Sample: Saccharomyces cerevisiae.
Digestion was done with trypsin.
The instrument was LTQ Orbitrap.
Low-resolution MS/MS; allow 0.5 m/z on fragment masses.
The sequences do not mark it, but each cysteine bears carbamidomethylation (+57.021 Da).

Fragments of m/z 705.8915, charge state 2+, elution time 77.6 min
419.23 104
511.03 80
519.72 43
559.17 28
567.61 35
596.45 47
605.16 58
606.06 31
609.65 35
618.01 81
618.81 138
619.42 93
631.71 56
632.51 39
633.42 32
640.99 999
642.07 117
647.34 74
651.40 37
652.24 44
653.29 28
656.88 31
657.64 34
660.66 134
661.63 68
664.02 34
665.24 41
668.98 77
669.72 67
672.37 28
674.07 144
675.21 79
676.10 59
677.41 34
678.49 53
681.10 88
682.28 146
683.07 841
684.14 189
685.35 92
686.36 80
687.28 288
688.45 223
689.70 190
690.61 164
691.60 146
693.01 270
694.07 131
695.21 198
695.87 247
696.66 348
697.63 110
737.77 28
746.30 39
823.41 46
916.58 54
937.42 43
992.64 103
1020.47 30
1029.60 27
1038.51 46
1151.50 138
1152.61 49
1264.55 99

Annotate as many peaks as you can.
b3+ 419.23, b5-H2O+ 677.41, b5+ 695.21, prec-H2O++ 696.66, b6+ 823.41, b7+ 937.42, y8+ 992.64, b8-H2O+ 1020.47, b8+ 1038.51, b9+ 1151.50, b9+ isotope 1152.61, b10+ 1264.55

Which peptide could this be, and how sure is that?
RFDYLQNTILK [99%]

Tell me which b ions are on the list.
b3, b5, b6, b7, b8, b9 and b10.

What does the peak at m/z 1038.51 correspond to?
At m/z 1038.51 the ion is b8+, which denotes the first 8 residues (RFDYLQNT), charge 1+.